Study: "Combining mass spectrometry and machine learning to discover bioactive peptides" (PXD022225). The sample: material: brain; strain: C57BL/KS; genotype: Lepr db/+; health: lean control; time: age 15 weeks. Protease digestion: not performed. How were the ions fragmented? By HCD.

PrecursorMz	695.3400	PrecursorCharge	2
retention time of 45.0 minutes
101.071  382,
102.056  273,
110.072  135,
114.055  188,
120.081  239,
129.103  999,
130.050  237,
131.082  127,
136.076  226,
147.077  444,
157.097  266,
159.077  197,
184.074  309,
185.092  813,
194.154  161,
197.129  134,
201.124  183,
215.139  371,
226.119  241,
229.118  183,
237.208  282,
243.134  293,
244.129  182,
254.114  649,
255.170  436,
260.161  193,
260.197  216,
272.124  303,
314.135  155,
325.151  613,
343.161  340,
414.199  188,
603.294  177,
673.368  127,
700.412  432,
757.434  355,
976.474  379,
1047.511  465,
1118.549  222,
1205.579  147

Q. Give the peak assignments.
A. immonium E at 102.06 | immonium H at 110.07 | b1 at 114.06 | immonium F at 120.08 | AS-28 internal at 131.08 | a2 at 157.10 | AS internal at 159.08 | b2 at 185.09 | a3 at 244.13 | b3-18 at 254.11 | y2 at 260.20 | b3 at 272.12 | b4-18 at 325.15 | b4 at 343.16 | b5 at 414.20 | y11(2+) at 603.29 | y5 at 673.37 | y8 at 976.47 | y9 at 1047.51 | y10 at 1118.55 | y11 at 1205.58

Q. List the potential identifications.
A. (+42.01)-AASAASSEHFEKL - 0.99

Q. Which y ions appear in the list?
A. y2, y5, y8, y9, y10 and y11.

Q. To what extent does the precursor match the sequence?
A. With a calculated m/z of 695.3359, the error comes to +5.9 ppm.

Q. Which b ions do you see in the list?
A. b1, b2, b3, b4 and b5.

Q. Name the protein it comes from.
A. Vesicle transport through interaction with t-SNAREs homolog 1B (Vti1b, O88384), residues 2 to 14.